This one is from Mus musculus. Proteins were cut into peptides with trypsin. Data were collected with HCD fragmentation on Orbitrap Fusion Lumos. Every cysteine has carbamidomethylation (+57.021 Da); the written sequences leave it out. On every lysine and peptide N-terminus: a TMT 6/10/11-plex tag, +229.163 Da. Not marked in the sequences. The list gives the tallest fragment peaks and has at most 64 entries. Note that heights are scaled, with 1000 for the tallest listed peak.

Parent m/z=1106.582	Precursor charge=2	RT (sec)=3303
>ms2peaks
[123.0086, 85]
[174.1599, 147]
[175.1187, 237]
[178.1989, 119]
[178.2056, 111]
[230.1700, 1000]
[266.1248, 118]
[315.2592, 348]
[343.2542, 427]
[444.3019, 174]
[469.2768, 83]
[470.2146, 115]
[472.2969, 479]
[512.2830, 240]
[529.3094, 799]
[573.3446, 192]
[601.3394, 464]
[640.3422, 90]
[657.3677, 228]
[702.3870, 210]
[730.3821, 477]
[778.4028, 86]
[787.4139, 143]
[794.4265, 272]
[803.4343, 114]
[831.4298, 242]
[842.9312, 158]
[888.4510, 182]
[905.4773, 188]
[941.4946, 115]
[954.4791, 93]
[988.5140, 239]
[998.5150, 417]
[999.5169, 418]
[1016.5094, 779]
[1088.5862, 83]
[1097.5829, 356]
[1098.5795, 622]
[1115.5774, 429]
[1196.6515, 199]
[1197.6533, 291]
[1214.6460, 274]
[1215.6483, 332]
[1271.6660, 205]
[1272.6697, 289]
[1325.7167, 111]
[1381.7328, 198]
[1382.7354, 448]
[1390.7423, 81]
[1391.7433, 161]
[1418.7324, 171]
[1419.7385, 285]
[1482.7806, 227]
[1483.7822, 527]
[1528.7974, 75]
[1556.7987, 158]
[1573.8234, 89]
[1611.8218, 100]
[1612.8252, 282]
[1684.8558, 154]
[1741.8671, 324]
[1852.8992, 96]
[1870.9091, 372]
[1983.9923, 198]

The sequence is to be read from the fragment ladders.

The precursor ion (m/z 1106.582, charge 2+) has a neutral mass of 2211.149 Da.

Series: y; read from: C-terminus; start: water plus a proton (19.018):
y1 175.1187: +156.1009 = R
y ion 529.3094: +354.1907 = a gap that this step does not resolve
y ion 657.3677: +128.0583 = Q
y ion 794.4265: +137.0588 = H
y ion 941.4946: +147.0681 = F
y ion 998.5150: +57.0204 = G
y ion 1097.5829: +99.0679 = V
y ion 1196.6515: +99.0686 = V
y ion 1381.7328: +185.0813 = perhaps A + N, or G + Q (order unknown)
y ion 1482.7806: +101.0478 = T
y ion 1611.8218: +129.0412 = E
Mass difference, last y ion to MH+: 600.33 = a gap that this step does not resolve

The b ladder begins at 1.007 (a proton) and is read from the N-terminus:
b1 343.2542: +342.2469 = L/I with the terminal +229.16
b2 472.2969: +129.0427 = E
b3 601.3394: +129.0425 = E
b4 730.3821: +129.0427 = E
b5 831.4298: +101.0477 = T
b6 888.4510: +57.0212 = G
b7 1016.5094: +128.0584 = Q
b8 1115.5774: +99.0680 = V
b9 1214.6460: +99.0686 = V
b10 1271.6660: +57.0200 = G
b11 1418.7324: +147.0664 = F

Result: LEEETGQVVGFHQ[gap 354.1907]R, incomplete where a mass is shown. Leu and Ile weigh the same, so both are written L.

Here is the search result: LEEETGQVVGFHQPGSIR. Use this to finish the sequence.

354.1907 Da is PGSI, whose residues add up to 354.190.
Total: 2211.149 Da calculated, 2211.149 Da from the precursor.

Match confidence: secure
Peaks accounted for: 175.1187 = y1 | 230.1700 = cleaved tag | 266.1248 = internal-HQ | 315.2592 = a1 | 343.2542 = b1 | 444.3019 = a2 | 470.2146 = internal-GFHQ | 472.2969 = b2 | 512.2830 = y5-NH3 | 529.3094 = y5 | 573.3446 = a3 | 601.3394 = b3 | 640.3422 = y6-NH3 | 657.3677 = y6 | 702.3870 = a4 | 730.3821 = b4 | 778.4028 = b12++ | 794.4265 = y7 | 803.4343 = a5 | 831.4298 = b5 | 888.4510 = b6 | 941.4946 = y8 | 954.4791 = b16-NH3++ | 988.5140 = a7 | 998.5150 = y9 | 999.5169 = y9 13C | 1016.5094 = b7 | 1097.5829 = y10 | 1115.5774 = b8 | 1196.6515 = y11 | 1197.6533 = y11 13C | 1214.6460 = b9 | 1215.6483 = b9 13C | 1271.6660 = b10 | 1272.6697 = b10 13C | 1381.7328 = y13 | 1390.7423 = a11 | 1418.7324 = b11 | 1419.7385 = b11 13C | 1482.7806 = y14 | 1611.8218 = y15